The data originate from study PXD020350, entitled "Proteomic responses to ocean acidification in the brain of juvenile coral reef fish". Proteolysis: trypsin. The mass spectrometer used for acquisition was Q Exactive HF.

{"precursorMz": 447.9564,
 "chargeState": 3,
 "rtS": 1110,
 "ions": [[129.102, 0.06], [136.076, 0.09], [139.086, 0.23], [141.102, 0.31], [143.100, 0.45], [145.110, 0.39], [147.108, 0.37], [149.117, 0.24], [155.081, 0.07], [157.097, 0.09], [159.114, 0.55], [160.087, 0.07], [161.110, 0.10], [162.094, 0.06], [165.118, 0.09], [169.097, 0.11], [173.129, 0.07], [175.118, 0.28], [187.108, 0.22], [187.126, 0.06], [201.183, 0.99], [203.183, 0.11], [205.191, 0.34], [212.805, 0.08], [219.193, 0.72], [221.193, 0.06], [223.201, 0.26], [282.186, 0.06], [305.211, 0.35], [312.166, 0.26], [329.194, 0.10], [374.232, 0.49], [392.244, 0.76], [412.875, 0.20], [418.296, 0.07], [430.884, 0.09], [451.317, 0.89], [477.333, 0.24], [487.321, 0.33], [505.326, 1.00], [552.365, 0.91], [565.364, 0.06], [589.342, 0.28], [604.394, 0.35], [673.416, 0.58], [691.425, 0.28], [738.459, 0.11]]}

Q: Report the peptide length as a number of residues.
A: A total of 7 residues.

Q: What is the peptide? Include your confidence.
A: {"[iTRAQ8plex]-SLVSVTK[iTRAQ8plex]": "99%"}

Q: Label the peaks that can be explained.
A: b2 (505.326), y2 (552.365), y1 (451.317), b1 (392.244), b4-H2O (673.416), cleaved tag (305.211), b3 (604.394), b2-H2O (487.321), b4 (691.425), a2 (477.333), y4 (738.459)

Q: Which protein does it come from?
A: Heat shock protein 90, alpha (cytosolic), class B member 1 (A0A3Q1F6G4), residues 530 to 536.